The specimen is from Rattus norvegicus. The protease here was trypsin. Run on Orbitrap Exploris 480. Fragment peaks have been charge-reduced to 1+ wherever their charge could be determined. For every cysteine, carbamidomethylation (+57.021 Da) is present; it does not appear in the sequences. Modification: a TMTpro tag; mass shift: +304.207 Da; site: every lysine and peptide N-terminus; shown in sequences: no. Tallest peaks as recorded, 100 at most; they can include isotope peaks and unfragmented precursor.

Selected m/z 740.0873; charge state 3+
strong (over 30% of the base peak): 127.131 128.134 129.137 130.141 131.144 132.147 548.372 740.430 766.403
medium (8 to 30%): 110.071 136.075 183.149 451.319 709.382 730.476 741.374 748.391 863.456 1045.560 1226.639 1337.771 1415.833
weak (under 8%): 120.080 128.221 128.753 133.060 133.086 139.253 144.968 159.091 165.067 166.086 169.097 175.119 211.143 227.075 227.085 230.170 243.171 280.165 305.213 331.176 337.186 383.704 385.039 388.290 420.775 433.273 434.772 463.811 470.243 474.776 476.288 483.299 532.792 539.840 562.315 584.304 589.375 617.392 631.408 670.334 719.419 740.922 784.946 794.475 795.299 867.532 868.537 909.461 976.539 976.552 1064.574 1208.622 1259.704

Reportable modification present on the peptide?
Yes, it bears oxidation on M12.

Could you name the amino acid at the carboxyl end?
Residue: lysine (K).

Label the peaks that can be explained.
imm. F = 120.080; reporter ion = 127.131; reporter ion = 128.134; reporter ion = 129.137; reporter ion = 130.141; reporter ion = 131.144; reporter ion = 132.147; imm. Y = 136.075; int. PI-CO = 183.149; int. PI = 211.143; whole tag = 305.213; b1 = 433.273; y1 = 451.319; y2 = 548.372; b2 = 562.315; y3-CH4SO = 631.408; b3 = 709.382; y4-CH4SO = 730.476; b4-H2O = 748.391; b4 = 766.403; y4 = 794.475; b5 = 863.456; b6 = 976.539; b7-H2O = 1045.560; b8-H2O = 1208.622; b8 = 1226.639; y9-H2O = 1337.771

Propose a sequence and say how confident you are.
QEFGPISYVVVM(+15.99)PK (prob. 99%)

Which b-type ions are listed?
b1, b2, b3, b4, b5, b6 and b8.